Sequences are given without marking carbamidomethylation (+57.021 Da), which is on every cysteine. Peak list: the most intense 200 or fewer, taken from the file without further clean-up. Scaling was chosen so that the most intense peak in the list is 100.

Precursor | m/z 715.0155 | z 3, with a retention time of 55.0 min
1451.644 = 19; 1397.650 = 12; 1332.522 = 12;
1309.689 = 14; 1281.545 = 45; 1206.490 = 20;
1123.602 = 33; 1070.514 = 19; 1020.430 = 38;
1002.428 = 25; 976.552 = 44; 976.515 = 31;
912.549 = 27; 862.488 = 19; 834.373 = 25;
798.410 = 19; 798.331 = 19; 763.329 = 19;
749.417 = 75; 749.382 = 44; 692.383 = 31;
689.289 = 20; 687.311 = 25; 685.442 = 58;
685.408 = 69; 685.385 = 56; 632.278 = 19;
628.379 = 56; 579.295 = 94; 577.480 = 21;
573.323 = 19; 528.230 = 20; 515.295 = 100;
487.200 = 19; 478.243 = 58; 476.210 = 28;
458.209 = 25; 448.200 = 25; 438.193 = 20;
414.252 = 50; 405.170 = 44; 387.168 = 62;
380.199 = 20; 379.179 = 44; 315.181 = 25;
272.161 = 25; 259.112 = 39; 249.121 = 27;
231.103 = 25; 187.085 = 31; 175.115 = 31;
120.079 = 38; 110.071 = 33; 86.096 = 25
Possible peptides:
1) EFQAQTEGEFGGLGITVGM[+15.9949]R (confidence 0.99)
Modifications: oxidation on M19
Monoisotopic mass: 2142.0052 Da
Mass error: +9.1 ppm
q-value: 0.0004
Assigned peaks:
515.30	y5-CH4SO
579.30	y5
685.41	y7-CH4SO
387.17	b3-H2O
478.24	y4
628.38	y6-CH4SO
414.25	y4-CH4SO
1281.55	b12
379.18	y3
405.17	b3
259.11	b2-H2O
1020.43	b9
120.08	immonium F
1123.60	y11
692.38	y6
976.52	y10
476.21	b4
249.12	a2
86.10	immonium L/I
272.16	int(GIT)
315.18	y3-CH4SO
458.21	b4-H2O
687.31	b6-H2O
834.37	b7
1002.43	b9-H2O
1206.49	b11-H2O
1451.64	b14
862.49	y8
1309.69	y13

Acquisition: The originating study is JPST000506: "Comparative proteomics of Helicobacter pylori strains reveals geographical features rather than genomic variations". Experimental condition: organism: Helicobacter pylori. Proteins were proteolysed with trypsin.